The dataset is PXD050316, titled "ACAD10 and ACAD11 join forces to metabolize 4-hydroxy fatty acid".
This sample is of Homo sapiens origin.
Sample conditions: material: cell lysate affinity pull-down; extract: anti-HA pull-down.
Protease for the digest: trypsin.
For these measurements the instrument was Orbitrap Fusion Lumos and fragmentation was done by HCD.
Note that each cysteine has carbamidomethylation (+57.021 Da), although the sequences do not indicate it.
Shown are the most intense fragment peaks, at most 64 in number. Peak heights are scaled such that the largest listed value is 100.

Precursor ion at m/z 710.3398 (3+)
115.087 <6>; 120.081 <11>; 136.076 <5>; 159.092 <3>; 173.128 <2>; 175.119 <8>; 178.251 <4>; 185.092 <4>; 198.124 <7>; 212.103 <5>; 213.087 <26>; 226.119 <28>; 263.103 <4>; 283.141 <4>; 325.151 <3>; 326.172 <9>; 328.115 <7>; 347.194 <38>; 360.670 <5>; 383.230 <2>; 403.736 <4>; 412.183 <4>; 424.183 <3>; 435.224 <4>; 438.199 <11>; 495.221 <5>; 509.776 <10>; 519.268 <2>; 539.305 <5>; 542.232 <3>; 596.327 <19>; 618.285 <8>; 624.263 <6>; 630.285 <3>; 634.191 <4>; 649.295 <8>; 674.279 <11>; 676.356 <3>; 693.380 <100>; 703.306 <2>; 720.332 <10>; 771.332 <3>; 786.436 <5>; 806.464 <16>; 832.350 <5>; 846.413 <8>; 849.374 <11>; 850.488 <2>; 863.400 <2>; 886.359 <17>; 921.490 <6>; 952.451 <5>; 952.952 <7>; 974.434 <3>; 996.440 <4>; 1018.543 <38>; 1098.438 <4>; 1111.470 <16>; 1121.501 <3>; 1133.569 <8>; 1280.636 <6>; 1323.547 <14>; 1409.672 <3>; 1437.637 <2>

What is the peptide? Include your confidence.
PQPDPNAEFDPDLPGGGLHR
Confidence: almost certain

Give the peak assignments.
{"y7": 693.380, "y7++": 347.194, "y10": 1018.543, "b2": 226.119, "int(PD)": 213.087, "y6": 596.327, "y8": 806.464, "b10": 1111.470, "b12": 1323.547, "b4": 438.199, "int(PNAEFD)": 674.279, "F immonium": 120.081, "b8": 849.374, "y10++": 509.776, "b7": 720.332, "int(PDL)": 326.172, "y16++": 846.413, "b6": 649.295, "y1": 175.119, "y11": 1133.569, "int(DPD)": 328.115, "y18++ M+1": 952.952, "a2": 198.124, "y9": 921.490, "int(PDPNAE)": 624.263, "y12": 1280.636, "y18++": 952.451, "y5": 539.305, "b8-NH3": 832.350, "int(PDPNA)": 495.221, "int(PN)": 212.103, "int(PNAE)": 412.183, "y8++": 403.736, "int(FD)": 263.103, "int(PD-CO)": 185.092, "int(PNA)": 283.141, "b9": 996.440, "y13": 1409.672, "int(PDPN)": 424.183, "y7-NH3": 676.356, "b7-NH3": 703.306, "int(PGGGLH)": 519.268}

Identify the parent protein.
Zinc finger protein 593 (ZNF593, O00488), residues 43 to 62.